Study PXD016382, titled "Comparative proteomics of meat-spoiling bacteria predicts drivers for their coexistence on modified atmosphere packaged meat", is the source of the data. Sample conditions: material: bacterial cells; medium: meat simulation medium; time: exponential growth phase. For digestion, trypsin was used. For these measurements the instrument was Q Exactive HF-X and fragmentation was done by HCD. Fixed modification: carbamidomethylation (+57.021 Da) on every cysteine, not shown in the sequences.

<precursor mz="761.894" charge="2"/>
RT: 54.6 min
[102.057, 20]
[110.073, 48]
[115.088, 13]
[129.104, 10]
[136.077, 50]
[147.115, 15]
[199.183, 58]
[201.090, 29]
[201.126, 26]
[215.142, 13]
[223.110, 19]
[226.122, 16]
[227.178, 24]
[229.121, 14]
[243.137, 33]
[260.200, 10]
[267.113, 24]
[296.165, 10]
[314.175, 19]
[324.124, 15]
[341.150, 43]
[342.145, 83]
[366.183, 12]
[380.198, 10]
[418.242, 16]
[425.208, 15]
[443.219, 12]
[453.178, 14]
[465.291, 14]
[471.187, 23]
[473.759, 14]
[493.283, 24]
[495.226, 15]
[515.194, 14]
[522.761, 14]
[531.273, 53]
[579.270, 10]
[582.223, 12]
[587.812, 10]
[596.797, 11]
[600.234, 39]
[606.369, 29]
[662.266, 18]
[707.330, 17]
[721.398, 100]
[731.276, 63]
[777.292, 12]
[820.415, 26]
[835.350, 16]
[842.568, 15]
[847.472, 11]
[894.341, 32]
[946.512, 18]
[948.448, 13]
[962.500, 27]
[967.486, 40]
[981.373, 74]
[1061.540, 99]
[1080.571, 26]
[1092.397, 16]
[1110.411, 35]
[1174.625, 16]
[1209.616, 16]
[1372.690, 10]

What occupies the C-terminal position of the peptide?
That is lysine (K).

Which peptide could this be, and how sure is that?
EALELFIQEESSK
Reliability: 99%

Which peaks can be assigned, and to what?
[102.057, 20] [a1]
[110.073, 48] [?]
[115.088, 13] [?]
[129.104, 10] [y1-H2O]
[136.077, 50] [?]
[147.115, 15] [y1]
[199.183, 58] [?]
[201.090, 29] [b2]
[201.126, 26] [?]
[215.142, 13] [?]
[223.110, 19] [?]
[226.122, 16] [?]
[227.178, 24] [?]
[229.121, 14] [?]
[243.137, 33] [?]
[260.200, 10] [?]
[267.113, 24] [?]
[296.165, 10] [b3-H2O]
[314.175, 19] [b3]
[324.124, 15] [?]
[341.150, 43] [?]
[342.145, 83] [?]
[366.183, 12] [?]
[380.198, 10] [?]
[418.242, 16] [?]
[425.208, 15] [b4-H2O]
[443.219, 12] [b4]
[453.178, 14] [?]
[465.291, 14] [?]
[471.187, 23] [?]
[473.759, 14] [?]
[493.283, 24] [?]
[495.226, 15] [?]
[515.194, 14] [?]
[522.761, 14] [?]
[531.273, 53] [?]
[579.270, 10] [y5]
[582.223, 12] [?]
[587.812, 10] [?]
[596.797, 11] [y10-NH3^2]
[600.234, 39] [?]
[606.369, 29] [?]
[662.266, 18] [?]
[707.330, 17] [y6]
[721.398, 100] [?]
[731.276, 63] [?]
[777.292, 12] [?]
[820.415, 26] [y7]
[835.350, 16] [?]
[842.568, 15] [?]
[847.472, 11] [?]
[894.341, 32] [?]
[946.512, 18] [?]
[948.448, 13] [?]
[962.500, 27] [?]
[967.486, 40] [y8]
[981.373, 74] [?]
[1061.540, 99] [?]
[1080.571, 26] [y9]
[1092.397, 16] [?]
[1110.411, 35] [?]
[1174.625, 16] [?]
[1209.616, 16] [y10]
[1372.690, 10] [?]

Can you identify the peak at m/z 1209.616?
The signal at m/z 1209.616 corresponds to y10, namely the last 10 residues (ELFIQEESSK), charge 1+.

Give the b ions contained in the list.
b2, b3 and b4.